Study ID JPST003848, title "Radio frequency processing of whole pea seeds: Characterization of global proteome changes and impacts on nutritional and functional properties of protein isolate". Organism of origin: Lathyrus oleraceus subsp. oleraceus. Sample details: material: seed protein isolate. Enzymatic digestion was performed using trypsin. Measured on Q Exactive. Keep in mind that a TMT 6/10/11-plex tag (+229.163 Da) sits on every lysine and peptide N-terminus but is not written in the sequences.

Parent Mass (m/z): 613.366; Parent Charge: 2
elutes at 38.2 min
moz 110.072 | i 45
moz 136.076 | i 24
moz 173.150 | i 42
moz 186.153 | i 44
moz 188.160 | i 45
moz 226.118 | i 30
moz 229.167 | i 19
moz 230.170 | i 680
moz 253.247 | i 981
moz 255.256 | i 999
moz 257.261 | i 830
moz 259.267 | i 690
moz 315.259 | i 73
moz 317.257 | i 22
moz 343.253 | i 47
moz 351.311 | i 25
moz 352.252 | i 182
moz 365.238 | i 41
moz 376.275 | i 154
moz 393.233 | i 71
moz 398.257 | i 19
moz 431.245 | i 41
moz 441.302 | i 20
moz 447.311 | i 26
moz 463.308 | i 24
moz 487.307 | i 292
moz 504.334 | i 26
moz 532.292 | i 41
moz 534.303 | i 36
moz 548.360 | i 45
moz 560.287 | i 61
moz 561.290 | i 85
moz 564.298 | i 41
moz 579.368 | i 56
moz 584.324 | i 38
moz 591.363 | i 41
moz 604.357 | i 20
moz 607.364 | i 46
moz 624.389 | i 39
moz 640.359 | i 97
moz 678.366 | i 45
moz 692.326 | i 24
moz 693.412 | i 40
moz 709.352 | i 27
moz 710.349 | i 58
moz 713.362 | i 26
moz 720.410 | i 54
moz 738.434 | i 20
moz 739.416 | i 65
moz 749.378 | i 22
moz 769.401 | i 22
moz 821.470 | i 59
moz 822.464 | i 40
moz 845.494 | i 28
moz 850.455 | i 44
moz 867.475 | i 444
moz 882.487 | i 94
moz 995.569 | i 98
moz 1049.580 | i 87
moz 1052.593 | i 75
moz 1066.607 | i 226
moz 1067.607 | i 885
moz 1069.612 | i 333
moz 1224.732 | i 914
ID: YLGDTAK (probable)
Modifications: only the fixed ones
Molecular formula: C50[13C]8H94N10[15N]2O16
Cleavages seen: 5 of 6
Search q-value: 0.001
Species: Pisum sativum
Stretches of unproven order: G3-D4
Fragment ions: {"230.170": "whole tag", "376.275": "y1", "393.233": "b1", "720.410": "y5", "678.366": "b4", "548.360": "y3", "850.455": "b6", "365.238": "a1", "447.311": "y2", "136.076": "imm Y", "604.357": "parent-H2O²⁺"}